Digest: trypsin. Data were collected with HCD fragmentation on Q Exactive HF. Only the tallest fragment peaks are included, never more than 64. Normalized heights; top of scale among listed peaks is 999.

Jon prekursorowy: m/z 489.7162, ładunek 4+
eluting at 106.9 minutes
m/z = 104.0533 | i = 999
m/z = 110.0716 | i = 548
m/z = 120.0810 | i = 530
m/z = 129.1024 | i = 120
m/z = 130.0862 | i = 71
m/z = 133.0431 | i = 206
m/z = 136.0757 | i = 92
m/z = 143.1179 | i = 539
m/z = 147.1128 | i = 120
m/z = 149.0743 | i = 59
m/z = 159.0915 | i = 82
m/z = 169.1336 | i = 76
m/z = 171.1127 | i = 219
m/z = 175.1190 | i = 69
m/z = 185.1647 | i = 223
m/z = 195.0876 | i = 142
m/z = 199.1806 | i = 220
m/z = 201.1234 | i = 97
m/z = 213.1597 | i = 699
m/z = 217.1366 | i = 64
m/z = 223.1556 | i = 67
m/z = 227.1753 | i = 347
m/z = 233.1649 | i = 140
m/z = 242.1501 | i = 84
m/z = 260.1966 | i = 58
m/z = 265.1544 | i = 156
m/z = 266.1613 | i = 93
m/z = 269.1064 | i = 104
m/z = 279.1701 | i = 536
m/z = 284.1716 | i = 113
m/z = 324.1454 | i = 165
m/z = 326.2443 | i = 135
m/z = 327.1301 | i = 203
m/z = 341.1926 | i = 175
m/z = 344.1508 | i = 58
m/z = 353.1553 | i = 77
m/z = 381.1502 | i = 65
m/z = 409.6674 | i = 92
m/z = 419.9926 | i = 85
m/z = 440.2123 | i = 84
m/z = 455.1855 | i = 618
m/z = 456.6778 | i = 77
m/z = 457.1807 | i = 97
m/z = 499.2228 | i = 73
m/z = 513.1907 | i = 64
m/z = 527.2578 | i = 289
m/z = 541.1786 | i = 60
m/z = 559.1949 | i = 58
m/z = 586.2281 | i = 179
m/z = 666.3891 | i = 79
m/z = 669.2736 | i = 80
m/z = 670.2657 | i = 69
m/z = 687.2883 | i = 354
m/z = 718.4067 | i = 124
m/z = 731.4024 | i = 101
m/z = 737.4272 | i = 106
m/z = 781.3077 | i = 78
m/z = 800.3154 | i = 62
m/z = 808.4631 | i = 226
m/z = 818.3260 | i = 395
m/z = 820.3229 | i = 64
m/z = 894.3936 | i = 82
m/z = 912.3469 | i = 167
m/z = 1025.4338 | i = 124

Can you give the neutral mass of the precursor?
The neutral mass is 1954.836 Da, from (m/z − 1.00728) × 4.

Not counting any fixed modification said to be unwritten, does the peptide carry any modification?
Yes. What should be reported: carbamidomethylation on C12.

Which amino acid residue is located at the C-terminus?
Lysine, i.e. K.

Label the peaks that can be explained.
ion	m/z
y1	147.1128
y2	284.1716
y3	341.1926
y5	527.2578
y6	687.2883
y6++	344.1508
y7	818.3260
y7++	409.6674
b3	455.1855
b4	586.2281
b8	912.3469
b8++	456.6778
b9	1025.4338
y1-H2O	129.1024
y1-NH3	130.0862
y2-H2O	266.1613
y6-H2O	669.2736
y6-NH3	670.2657
y7-H2O	800.3154
int(GH)	195.0876
int(LI-CO)	199.1806
int(LI)	227.1753
int(HM)	269.1064
int(WH)	324.1454
int(PGGD)	327.1301
int(GEGH)	381.1502
int(PGGDL)	440.2123
M immonium	104.0533
H immonium	110.0716
C(cam) immonium	133.0431
W immonium	159.0915

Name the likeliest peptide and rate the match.
MWHMPGGDLIMC(+57.02)GEGHK
P(correct): 99%
Also possible: nothing close

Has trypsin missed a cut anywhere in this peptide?
It has none.

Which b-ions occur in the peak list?
b3, b4, b8 and b9.